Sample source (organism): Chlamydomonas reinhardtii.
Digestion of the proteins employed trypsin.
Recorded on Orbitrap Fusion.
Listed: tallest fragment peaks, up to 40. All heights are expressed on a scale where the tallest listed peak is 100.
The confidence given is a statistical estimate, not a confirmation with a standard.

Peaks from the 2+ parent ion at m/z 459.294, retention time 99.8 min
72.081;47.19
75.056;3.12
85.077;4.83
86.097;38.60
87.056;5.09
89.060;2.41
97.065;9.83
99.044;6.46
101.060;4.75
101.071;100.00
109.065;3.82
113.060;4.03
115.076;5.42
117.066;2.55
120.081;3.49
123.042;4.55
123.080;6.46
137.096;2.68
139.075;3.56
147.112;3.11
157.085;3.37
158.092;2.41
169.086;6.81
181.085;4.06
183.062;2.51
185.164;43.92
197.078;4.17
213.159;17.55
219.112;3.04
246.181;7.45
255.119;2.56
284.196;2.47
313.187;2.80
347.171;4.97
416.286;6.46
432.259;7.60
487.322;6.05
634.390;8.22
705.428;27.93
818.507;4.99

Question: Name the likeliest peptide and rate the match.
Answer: VLAFAGLVK - confident

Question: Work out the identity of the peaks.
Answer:
- y1, 147.112
- y2, 246.181
- y4, 416.286
- y5, 487.322
- y6, 634.390
- y7, 705.428
- y8, 818.507
- b2, 213.159
- b3, 284.196
- a2, 185.164
- internal AF, 219.112
- internal AFAG, 347.171
- immonium V, 72.081
- immonium L/I, 86.097
- immonium F, 120.081

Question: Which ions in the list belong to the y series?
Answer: y1, y2, y4, y5, y6, y7 and y8.

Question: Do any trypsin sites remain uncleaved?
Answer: No missed cleavages.